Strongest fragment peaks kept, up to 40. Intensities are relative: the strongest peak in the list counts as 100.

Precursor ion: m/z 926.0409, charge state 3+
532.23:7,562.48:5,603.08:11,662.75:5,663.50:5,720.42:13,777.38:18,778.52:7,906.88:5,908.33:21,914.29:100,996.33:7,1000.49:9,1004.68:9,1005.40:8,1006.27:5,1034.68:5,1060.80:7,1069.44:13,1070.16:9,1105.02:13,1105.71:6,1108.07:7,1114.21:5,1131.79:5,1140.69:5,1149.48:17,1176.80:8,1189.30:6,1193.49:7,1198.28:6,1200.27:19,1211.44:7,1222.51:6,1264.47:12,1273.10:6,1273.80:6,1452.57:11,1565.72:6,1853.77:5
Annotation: {"562.48": "y5", "663.50": "y6", "720.42": "y7", "777.38": "y8", "1211.44": "y12", "662.75": "y13(2+)", "1114.21": "y21(2+)", "1198.28": "y23(2+)", "1222.51": "b11", "1452.57": "b13", "1565.72": "b14", "1000.49": "b18(2+)", "1108.07": "b21(2+)", "1273.10": "b24(2+)", "1193.49": "y12-18", "1069.44": "y20-18(2+)", "1105.02": "y21-18(2+)", "1140.69": "y22-18(2+)", "532.23": "b5-18", "1200.27": "b23-18(2+)", "603.08": "b6-18 or b11-18(2+)", "1149.48": "y22(2+) or b22-18(2+)", "1264.47": "b24-18(2+) or b24-17(2+)", "778.52": "y8 iso1"}
Likeliest peptide: EAT[+79.9663]PAAEDDLEDDLGDDFGGTTTQGR (90%)
Modifications: phosphorylation on T3
Formula: C109H167N30O53P
Calculated mass: 2775.1032 Da
Share of listed intensity explained: 51%
Precursor neutral mass: 2775.101 Da
Order not shown by the fragments: E1-T3, P4-A5, A6-E11, G15-F18, T22-Q24, G25-R26

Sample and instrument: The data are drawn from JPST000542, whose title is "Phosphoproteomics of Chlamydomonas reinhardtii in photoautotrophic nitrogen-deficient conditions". The peptides result from digestion with trypsin. The peptides were measured on LTQ Orbitrap. Fragment tolerance: 0.5 m/z.